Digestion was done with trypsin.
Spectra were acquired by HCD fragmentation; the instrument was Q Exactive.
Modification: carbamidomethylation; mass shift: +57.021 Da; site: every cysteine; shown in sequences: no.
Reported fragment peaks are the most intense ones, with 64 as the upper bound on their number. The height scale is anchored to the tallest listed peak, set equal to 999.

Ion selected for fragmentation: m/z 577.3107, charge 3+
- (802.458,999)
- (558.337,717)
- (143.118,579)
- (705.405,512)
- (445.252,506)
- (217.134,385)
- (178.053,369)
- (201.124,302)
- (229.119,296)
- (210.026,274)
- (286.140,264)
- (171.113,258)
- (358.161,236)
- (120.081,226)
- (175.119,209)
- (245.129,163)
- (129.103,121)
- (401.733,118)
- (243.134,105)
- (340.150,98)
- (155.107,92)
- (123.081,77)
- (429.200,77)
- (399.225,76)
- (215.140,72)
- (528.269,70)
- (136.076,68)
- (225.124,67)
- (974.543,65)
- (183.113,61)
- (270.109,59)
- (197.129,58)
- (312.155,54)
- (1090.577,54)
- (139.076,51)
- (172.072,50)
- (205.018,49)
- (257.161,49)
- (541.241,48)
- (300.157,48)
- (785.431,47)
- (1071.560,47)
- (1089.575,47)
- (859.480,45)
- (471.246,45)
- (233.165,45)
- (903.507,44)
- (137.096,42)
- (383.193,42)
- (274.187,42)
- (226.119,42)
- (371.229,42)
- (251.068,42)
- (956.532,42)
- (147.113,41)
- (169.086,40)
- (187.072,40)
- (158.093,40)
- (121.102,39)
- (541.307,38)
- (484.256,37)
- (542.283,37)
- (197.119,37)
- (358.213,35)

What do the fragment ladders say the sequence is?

From precursor m/z 577.3107 and charge 3+, the neutral mass comes to 1728.910 Da.

y ladder from the C-terminus, baseline water + proton = 19.018:
y1 175.119: +156.101 = R
y2 274.187: +99.068 = V
y4 445.252: +171.065 = a gap that fits G + N (order open)
y5 558.337: +113.085 = L/I
y6 705.405: +147.068 = F
y7 802.458: +97.053 = P
y8 903.507: +101.049 = T
y9 974.543: +71.036 = A
y10 1089.575: +115.032 = D
Spacing between the final y ion and MH+: 640.34 = a gap of unknown composition

Take a proton (1.007) as the start and read the b series from the N-terminus:
b2 171.113: +170.106 = a gap that fits A + V, or G + L/I (order open)
b3 286.140: +115.027 = D
b4 399.225: +113.085 = L/I
b5 528.269: +129.044 = E

Across the two ladders, b 528.269 to the complement of y 1089.575: 113.08 = L/I

Partial sequence: [170.106 Da]DLELDATPFL[171.065 Da]VR. Each L may be isoleucine.

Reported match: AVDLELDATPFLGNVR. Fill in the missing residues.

170.106 Da is AV, whose residues add up to 170.106.
171.065 Da is GN, whose residues add up to 171.064.
Total: 1728.905 Da calculated, 1728.910 Da from the precursor.

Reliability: 99%
Peak labels: {"120.081": "imm F", "143.118": "a2", "158.093": "y1-NH3", "171.113": "b2", "172.072": "internal-GN", "175.119": "y1", "187.072": "internal-DA", "201.124": "internal-DL-CO", "215.140": "internal-LE-CO", "217.134": "internal-PF-CO", "225.124": "internal-LE-H2O", "229.119": "internal-DL", "243.134": "internal-LE", "245.129": "internal-PF", "257.161": "y2-NH3", "274.187": "y2", "286.140": "b3", "300.157": "internal-LDA", "340.150": "internal-DLE-H2O", "358.161": "internal-DLE", "358.213": "internal-PFL", "371.229": "a4", "399.225": "b4", "401.733": "y7²⁺", "429.200": "internal-ELDA", "445.252": "y4", "471.246": "internal-DLEL", "528.269": "b5", "541.307": "y5-NH3", "558.337": "y5", "705.405": "y6", "785.431": "y7-NH3", "802.458": "y7", "903.507": "y8", "956.532": "y9-H2O", "974.543": "y9", "1071.560": "y10-H2O", "1089.575": "y10", "1090.577": "y10 M+1"}